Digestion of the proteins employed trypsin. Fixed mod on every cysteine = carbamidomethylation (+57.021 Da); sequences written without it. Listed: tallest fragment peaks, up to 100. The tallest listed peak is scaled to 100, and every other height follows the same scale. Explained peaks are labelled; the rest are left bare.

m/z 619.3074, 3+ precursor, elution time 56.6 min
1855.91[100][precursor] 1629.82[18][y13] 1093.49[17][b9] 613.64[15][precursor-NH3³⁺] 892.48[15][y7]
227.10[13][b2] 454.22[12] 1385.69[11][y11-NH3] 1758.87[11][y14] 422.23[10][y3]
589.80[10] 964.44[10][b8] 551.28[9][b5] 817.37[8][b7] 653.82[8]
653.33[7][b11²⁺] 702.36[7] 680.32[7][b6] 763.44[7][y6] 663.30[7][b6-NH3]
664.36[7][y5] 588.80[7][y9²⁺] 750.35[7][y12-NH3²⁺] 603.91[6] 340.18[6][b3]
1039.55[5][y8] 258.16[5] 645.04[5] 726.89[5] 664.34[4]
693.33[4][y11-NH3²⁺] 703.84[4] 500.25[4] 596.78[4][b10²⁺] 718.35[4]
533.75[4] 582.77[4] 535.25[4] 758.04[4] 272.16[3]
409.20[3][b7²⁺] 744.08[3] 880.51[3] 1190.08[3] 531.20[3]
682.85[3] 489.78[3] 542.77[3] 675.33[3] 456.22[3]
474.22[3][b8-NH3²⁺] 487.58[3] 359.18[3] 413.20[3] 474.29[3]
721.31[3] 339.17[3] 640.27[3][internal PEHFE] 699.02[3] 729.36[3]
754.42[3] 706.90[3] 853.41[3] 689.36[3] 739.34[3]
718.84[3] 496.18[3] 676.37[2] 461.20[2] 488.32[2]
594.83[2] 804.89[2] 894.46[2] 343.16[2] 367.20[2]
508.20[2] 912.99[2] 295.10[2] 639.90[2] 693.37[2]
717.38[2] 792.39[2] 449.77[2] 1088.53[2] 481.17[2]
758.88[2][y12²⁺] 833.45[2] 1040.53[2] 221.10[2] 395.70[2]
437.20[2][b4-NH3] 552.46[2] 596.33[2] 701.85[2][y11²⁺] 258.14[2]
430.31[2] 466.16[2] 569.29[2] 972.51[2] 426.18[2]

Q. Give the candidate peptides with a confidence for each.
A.
1. PEINPEHFEVIEFQK (near certain)

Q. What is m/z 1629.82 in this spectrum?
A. At m/z 1629.82: y13, corresponding to the last 13 residues (INPEHFEVIEFQK), charge 1+.